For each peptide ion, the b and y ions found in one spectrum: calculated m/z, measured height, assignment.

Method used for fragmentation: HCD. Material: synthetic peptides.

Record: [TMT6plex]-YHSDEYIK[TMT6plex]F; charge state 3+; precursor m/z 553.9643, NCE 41
166.086; 0.05 y1
265.650; 0.34 b2^2
309.166; 0.15 b3^2
366.679; 1.00 b4^2
393.234; 0.51 b1
431.201; 0.36 b5^2
512.732; 0.03 b6^2
523.344; 0.95 y2
530.292; 0.41 b2
617.324; 0.10 b3
636.428; 0.33 y3
732.351; 0.49 b4
799.492; 0.12 y4
861.394; 0.35 b5
928.534; 0.05 y5
1024.457; 0.07 b6
1043.561; 0.02 y6

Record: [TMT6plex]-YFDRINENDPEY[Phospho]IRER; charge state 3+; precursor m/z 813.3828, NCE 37
175.119; 0.13 y1
304.162; 0.05 y2
393.234; 0.05 b1
406.219; 0.06 b4^2
408.692; 0.02 y5^2
519.782; 0.03 b6^2
521.740; 0.20 y7^2
540.302; 0.02 b2
584.303; 0.07 b7^2
641.325; 0.07 b8^2
655.329; 0.13 b3
698.838; 1.00 b9^2
747.365; 0.02 b10^2
811.886; 0.07 b11^2
816.376; 0.03 y5
892.410; 0.01 y13^2
933.401; 0.01 b12^2
1042.472; 0.23 y7
1132.515; 0.02 b15^2
1271.542; 0.01 y9
1396.669; 0.05 b9

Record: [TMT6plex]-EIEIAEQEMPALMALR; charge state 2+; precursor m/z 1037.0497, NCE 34
175.119; 0.26 y1
288.203; 0.05 y2
359.213; 0.67 b1
472.297; 0.42 b2
490.281; 0.10 y4
601.339; 1.00 b3
603.365; 0.06 y5
674.402; 0.02 y6
714.424; 0.61 b4
771.455; 0.42 y7
785.461; 0.44 b5
902.495; 0.39 y8
914.503; 0.37 b6
1031.538; 0.21 y9
1042.562; 0.19 b7
1159.596; 0.31 y10
1171.604; 0.35 b8
1288.639; 0.28 y11
1302.645; 0.30 b9
1359.676; 0.56 y12
1470.735; 0.04 b11
1472.760; 0.26 y13
1601.803; 0.18 y14
1714.859; 0.14 b13

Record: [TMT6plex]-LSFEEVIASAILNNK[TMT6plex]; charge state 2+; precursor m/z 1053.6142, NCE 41
343.254; 0.39 b1
376.276; 0.28 y1
430.286; 0.32 b2
490.319; 0.24 y2
577.355; 0.19 b3
604.362; 0.31 y3
706.397; 0.39 b4
717.446; 0.35 y4
830.530; 0.09 y5
835.440; 1.00 b5
901.567; 0.10 y6
934.508; 0.70 b6
988.599; 0.15 y7
1047.592; 0.34 b7
1059.636; 0.19 y8
1118.630; 0.21 b8
1172.720; 0.09 y9
1205.661; 0.13 b9
1271.788; 0.04 y10
1276.699; 0.05 b10
1389.783; 0.03 b11
1400.831; 0.02 y11

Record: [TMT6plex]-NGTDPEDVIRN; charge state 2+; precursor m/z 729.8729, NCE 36
133.061; 0.03 y1
289.162; 0.03 y2
344.213; 0.09 b1
401.235; 0.03 b2
402.246; 0.03 y3
501.314; 0.37 y4
616.341; 0.12 y5
617.309; 1.00 b4
663.846; 0.06 b10^2
842.437; 0.98 y7
957.464; 0.02 y8
958.432; 0.23 b7
1057.500; 0.07 b8
1058.511; 0.03 y9
1115.533; 0.04 y10

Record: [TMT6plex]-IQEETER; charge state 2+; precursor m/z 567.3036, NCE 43
175.119; 1.00 y1
343.254; 0.30 b1
405.209; 0.21 y3
471.313; 0.26 b2
534.252; 0.16 y4
600.355; 0.33 b3
663.294; 0.07 y5
729.398; 0.35 b4
791.353; 0.22 y6
830.446; 0.12 b5
959.488; 0.20 b6

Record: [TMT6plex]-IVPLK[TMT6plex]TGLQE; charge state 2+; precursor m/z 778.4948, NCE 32
276.119; 0.03 y2
343.254; 0.65 b1
442.323; 0.77 b2
505.362; 0.07 b5^2
555.886; 0.11 b6^2
557.837; 0.05 y8^2
584.397; 0.08 b7^2
607.371; 0.02 y9^2
640.939; 0.25 b8^2
652.460; 0.03 b4
704.968; 0.38 b9^2
904.530; 0.10 y6
1009.717; 0.04 b5
1017.614; 0.05 y7
1114.667; 1.00 y8
1213.735; 0.39 y9
1280.871; 0.04 b8

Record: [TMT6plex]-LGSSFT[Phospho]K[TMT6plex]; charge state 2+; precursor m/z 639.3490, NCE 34
343.254; 0.57 b1
376.276; 1.00 y1
400.276; 0.20 b2
487.308; 0.23 b3
574.340; 0.16 b4
721.408; 0.16 b5